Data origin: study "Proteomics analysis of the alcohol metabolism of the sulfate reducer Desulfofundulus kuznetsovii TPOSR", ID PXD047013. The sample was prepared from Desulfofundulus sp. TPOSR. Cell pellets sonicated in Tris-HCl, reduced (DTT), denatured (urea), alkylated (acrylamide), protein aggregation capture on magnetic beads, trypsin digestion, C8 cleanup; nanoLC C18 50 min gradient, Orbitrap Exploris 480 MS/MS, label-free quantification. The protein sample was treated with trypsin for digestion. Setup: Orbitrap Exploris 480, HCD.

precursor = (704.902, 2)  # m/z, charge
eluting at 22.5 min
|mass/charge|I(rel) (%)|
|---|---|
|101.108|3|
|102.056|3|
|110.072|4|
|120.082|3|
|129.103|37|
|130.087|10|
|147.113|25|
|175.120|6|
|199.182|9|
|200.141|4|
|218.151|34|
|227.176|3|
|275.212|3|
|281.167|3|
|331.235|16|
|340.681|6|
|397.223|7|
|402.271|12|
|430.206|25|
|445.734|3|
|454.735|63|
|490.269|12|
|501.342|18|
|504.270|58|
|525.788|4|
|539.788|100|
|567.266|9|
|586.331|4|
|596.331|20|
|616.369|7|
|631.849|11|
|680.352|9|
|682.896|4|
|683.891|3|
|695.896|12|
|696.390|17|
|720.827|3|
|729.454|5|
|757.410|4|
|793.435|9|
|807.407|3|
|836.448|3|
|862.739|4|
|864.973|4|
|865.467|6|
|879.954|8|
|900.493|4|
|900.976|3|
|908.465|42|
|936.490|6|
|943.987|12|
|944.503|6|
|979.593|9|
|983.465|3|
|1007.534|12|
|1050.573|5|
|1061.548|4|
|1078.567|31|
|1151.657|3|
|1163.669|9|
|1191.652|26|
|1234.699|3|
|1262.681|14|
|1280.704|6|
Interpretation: TRGDHILDVALAK
Match probability: 98%
Calculated monoisotopic mass: 1407.7834 Da | Order not fixed by the main ion series: T1-R2, G3-D4
Assigned peaks:
immonium K	101.108
immonium H	110.072
y1-18	129.103
y1-17	130.087
y1	147.113
int. IL-28	199.182
y2-18	200.141
y2	218.151
int. IL	227.176
y3	331.235
b6^2+	340.681
b7^2+	397.223
y4	402.271
b4	430.206
b8-18^2+	445.734
b8^2+	454.735
y5	501.342
b9^2+	504.270
b10^2+	539.788
b5	567.266
b11^2+	596.331
y6	616.369
b12^2+	631.849
b6	680.352
parent-18^2+	695.896
parent-17^2+	696.390
y7	729.454
b7	793.435
b8	908.465
y9	979.593
b9	1007.534
a10	1050.573
b10-17	1061.548
b10	1078.567
y11	1151.657
b11	1191.652
a12	1234.699
b12	1262.681